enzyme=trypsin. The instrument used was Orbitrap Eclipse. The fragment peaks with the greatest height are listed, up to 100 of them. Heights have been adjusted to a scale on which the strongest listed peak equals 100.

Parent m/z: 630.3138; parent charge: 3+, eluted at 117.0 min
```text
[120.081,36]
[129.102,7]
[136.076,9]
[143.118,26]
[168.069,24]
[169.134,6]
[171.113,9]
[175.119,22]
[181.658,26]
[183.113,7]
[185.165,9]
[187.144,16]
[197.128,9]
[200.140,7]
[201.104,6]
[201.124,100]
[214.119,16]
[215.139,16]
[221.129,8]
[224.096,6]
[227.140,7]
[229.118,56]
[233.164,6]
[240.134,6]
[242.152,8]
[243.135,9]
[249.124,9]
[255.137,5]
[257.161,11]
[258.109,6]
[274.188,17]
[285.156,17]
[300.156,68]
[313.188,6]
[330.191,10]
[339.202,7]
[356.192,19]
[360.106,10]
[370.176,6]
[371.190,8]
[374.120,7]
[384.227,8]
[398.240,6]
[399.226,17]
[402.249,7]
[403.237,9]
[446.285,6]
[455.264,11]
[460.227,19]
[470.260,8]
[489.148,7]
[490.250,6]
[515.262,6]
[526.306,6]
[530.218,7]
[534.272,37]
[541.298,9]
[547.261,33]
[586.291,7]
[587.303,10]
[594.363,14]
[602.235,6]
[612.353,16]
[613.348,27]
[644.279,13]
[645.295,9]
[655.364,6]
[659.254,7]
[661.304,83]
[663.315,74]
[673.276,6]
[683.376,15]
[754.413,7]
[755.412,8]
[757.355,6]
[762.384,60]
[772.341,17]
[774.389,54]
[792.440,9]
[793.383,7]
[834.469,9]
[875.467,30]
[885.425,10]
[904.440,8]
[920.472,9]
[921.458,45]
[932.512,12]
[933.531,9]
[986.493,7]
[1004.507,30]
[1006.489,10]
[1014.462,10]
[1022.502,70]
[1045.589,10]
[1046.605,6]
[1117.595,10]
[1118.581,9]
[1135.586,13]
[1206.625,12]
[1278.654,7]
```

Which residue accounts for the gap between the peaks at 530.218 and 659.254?
Peak-to-peak difference 129.036; matches glutamate (E), residue mass 129.043.

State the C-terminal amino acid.
That is arginine (R).

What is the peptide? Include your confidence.
AVDDEELLELVEMEVR
Probability: 0.99
Not ruled out: none close

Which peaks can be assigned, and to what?
143.118 [a2] | 171.113 [b2] | 175.119 [y1] | 257.161 [y2-NH3] | 274.188 [y2] | 360.106 [internal-DDE] | 374.120 [internal-DEE] | 403.237 [y3] | 489.148 [internal-DDEE] | 530.218 [b5] | 534.272 [y4] | 645.295 [y5-H2O] | 659.254 [b6] | 663.315 [y5] | 762.384 [y6] | 772.341 [b7] | 793.383 [y13-H2O++] | 875.467 [y7] | 885.425 [b8] | 986.493 [y8-H2O] | 1004.507 [y8] | 1014.462 [b9] | 1117.595 [y9]